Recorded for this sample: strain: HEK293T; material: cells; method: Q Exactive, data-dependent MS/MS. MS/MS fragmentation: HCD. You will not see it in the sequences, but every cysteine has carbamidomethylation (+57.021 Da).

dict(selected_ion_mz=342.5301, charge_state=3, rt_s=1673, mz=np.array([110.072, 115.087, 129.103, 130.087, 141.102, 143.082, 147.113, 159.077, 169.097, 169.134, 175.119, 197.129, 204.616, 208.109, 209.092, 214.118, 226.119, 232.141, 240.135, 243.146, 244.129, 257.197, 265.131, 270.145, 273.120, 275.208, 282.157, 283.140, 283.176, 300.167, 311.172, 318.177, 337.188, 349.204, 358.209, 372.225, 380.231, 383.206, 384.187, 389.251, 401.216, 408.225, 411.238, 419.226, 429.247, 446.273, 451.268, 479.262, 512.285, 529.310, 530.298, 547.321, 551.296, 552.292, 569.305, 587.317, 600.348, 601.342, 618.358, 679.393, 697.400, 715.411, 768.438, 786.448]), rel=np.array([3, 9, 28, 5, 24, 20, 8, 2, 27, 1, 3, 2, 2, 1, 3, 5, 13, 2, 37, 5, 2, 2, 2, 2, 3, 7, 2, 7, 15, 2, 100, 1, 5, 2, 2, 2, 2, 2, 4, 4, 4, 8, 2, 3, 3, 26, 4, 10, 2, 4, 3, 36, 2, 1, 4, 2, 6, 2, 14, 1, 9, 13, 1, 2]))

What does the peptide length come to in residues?
11 residues in total.

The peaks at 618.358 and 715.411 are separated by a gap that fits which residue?
Spacing 97.053 -> proline (P), residue mass 97.053.

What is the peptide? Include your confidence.
PAAAPATGNKK, probability 0.99

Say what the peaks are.
311.172 [b4], 240.135 [b3], 547.321 [y5], 129.103 [y1-H2O], 169.097 [b2], 446.273 [y4], 141.102 [a2], 143.082 [int AA], 283.176 [a4], 618.358 [y6], 715.411 [y7], 479.262 [b6], 697.400 [y7-H2O], 115.087 [int AA-CO], 147.113 [y1], 408.225 [b5], 275.208 [y2], 600.348 [y6-H2O], 214.118 [int AAA], 243.146 [int NK], 130.087 [y1-NH3], 451.268 [a6], 389.251 [y3], 569.305 [int PATGNK], 529.310 [y5-H2O], 401.216 [int TGNK], 530.298 [y5-NH3], 429.247 [y9^2], 273.120 [int TGN], 786.448 [y8], 358.209 [y7^2], 257.197 [y2-H2O], 300.167 [int GNK], 159.077 [int TG], 372.225 [y3-NH3], 349.204 [y7-H2O^2], 380.231 [a5], 270.145 [int PAT], 768.438 [y8-H2O]

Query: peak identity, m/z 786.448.
The peak at m/z 786.448 is the ion y8, which here means the last 8 residues (APATGNKK), charge 1+.

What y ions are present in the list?
y1, y2, y3, y4, y5, y6, y7, y8 and y9.

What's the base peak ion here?
m/z 311.172 = b4; the first 4 residues (PAAA), charge 1+.

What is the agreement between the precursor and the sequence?
The calculated m/z is 342.5295, so the error is +1.9 ppm.